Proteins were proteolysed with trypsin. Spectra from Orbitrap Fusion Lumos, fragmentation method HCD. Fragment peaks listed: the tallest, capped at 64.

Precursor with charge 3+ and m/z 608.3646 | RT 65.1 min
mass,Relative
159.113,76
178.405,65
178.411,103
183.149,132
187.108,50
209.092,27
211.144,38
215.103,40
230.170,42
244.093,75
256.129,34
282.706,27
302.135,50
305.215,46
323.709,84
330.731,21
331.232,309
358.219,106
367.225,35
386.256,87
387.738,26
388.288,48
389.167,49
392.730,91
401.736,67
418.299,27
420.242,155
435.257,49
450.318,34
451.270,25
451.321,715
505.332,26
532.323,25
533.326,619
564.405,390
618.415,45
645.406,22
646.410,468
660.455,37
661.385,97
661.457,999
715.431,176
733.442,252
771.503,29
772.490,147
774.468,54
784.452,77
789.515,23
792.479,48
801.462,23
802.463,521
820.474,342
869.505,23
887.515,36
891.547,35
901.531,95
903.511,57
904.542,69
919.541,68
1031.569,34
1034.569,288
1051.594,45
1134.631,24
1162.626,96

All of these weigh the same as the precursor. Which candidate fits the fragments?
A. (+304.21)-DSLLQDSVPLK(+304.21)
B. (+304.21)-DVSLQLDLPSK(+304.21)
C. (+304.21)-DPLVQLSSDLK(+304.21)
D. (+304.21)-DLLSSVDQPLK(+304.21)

Candidate D.

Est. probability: 0.99
Ions assigned: int(SV-CO) at 159.113, int(PL-CO) at 183.149, int(SV) at 187.108, int(PL) at 211.144, int(VD) at 215.103, int(DQ) at 244.093, y2^2 at 282.706, int(SVD) at 302.135, tag ion at 305.215, y3^2 at 331.232, int(SSVD) at 389.167, b1 at 420.242, y1 at 451.321, a2 at 505.332, b2 at 533.326, y2 at 564.405, a3 at 618.415, b3 at 646.410, y3 at 661.457, b4-H2O at 715.431, b4 at 733.442, y4-H2O at 771.503, y4-NH3 at 772.490, y4 at 789.515, a5 at 792.479, b5-H2O at 802.463, b5 at 820.474, y5-NH3 at 887.515, a6 at 891.547, b6-H2O at 901.531, y5 at 904.542, b6 at 919.541, b7 at 1034.569, a8 at 1134.631, b8 at 1162.626